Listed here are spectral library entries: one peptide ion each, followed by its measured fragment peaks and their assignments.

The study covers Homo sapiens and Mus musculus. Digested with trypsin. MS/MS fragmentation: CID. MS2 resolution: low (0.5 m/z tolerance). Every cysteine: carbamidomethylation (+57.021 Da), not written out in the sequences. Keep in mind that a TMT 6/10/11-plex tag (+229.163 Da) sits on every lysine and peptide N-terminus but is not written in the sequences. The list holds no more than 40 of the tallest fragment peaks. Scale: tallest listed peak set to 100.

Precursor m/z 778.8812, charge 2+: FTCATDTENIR
- 230.42 | 8
- 377.21 | 14 "b1"
- 402.23 | 14 "y3"
- 478.39 | 7 "b2"
- 588.31 | 6
- 589.34 | 6
- 632.23 | 100 "y5"
- 633.28 | 26 "y5+i"
- 638.17 | 9 "b3"
- 709.46 | 11 "b4"
- 715.38 | 10
- 716.38 | 7
- 733.64 | 7
- 747.15 | 9 "y6"
- 747.90 | 12
- 748.80 | 5
- 756.41 | 8
- 757.30 | 19
- 761.56 | 10
- 770.22 | 55 "parent-H2O(2+)"
- 810.40 | 9 "b5"
- 811.43 | 6
- 848.34 | 5 "y7"
- 919.38 | 7 "y8"
- 925.34 | 94 "b6"
- 926.37 | 26 "b6+i"
- 982.54 | 7
- 1026.87 | 7
- 1079.37 | 12 "y9"
- 1155.49 | 17 "b8"
- 1156.40 | 6 "b8+i"
- 1180.79 | 24
- 1269.38 | 8 "b9"
- 1327.42 | 6
- 1382.37 | 7 "b10"
- 1398.30 | 7
- 1399.28 | 21
- 1400.33 | 12
- 1401.26 | 9
- 1402.37 | 9
Est. probability: 0.99

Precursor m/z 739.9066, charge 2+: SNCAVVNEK
- 230.29 | 11
- 376.24 | 22 "y1"
- 505.35 | 8 "y2"
- 591.18 | 14 "b3"
- 619.25 | 42 "y3"
- 634.17 | 8
- 658.53 | 6
- 662.10 | 35 "b4"
- 663.26 | 10 "b4+i"
- 686.58 | 6
- 694.10 | 9
- 704.43 | 6
- 707.71 | 18
- 709.22 | 7
- 717.03 | 10
- 718.28 | 50 "y4"
- 719.35 | 11 "y4+i"
- 721.86 | 12
- 722.46 | 13
- 723.29 | 10
- 724.14 | 8
- 731.27 | 100 "parent-H2O(2+)"
- 761.32 | 27 "b5"
- 762.44 | 13 "b5+i"
- 817.43 | 16 "y5"
- 860.31 | 28 "b6"
- 888.48 | 19 "y6"
- 974.42 | 10 "b7"
- 1048.51 | 6 "y7"
- 1103.50 | 21 "b8"
- 1104.60 | 12 "b8+i"
- 1162.41 | 9 "y8"
- 1249.37 | 9
- 1304.44 | 6
- 1320.37 | 18
- 1321.46 | 30
- 1322.43 | 16
- 1323.35 | 21
- 1324.41 | 18
- 1325.40 | 8
Est. probability: 0.99